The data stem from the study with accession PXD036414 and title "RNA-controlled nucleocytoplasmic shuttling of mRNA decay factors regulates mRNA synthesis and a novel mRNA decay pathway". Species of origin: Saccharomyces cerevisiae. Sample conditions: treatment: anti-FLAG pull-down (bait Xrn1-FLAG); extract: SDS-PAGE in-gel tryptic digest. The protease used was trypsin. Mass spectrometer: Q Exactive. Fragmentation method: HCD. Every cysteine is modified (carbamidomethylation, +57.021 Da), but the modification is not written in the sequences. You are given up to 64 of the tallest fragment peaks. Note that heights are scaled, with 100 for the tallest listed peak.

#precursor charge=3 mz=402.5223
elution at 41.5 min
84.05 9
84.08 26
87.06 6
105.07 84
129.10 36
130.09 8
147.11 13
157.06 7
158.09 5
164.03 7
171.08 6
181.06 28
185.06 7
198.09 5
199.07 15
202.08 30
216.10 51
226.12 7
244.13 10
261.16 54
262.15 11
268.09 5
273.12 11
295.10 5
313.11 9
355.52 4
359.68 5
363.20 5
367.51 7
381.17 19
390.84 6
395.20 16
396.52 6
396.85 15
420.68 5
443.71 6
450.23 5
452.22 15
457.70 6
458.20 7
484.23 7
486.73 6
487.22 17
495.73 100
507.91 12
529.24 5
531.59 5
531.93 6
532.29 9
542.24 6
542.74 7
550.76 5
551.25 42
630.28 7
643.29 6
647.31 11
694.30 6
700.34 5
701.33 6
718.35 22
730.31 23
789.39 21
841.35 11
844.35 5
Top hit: SQSNAADRDNK, confident
Modified residues: none | Matched intensity: 64% | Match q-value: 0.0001 | Source protein: 5'-3' exoribonuclease 1 (XRN1, P22147) | Measured neutral mass: 1204.545 Da
Fragment annotation:
84.05,immonium Q-NH3
84.08,immonium K-NH3
87.06,immonium N
129.10,y1-H2O
130.09,y1-NH3
147.11,y1
198.09,b2-H2O
199.07,b2-NH3
202.08,internal SN
216.10,b2
244.13,y2-NH3
261.16,y2
273.12,internal SNA
359.68,y6^2+
395.20,y7^2+
396.52,p-H2O^3+
396.85,p-NH3^3+
443.71,y8-NH3^2+
452.22,y8^2+
458.20,internal ADRD
486.73,y9-H2O^2+
487.22,y9-NH3^2+
495.73,y9^2+
532.29,y4
550.76,y10-H2O^2+
551.25,y10-NH3^2+
630.28,y5-NH3
647.31,y5
700.34,y6-H2O
701.33,y6-NH3
718.35,y6
789.39,y7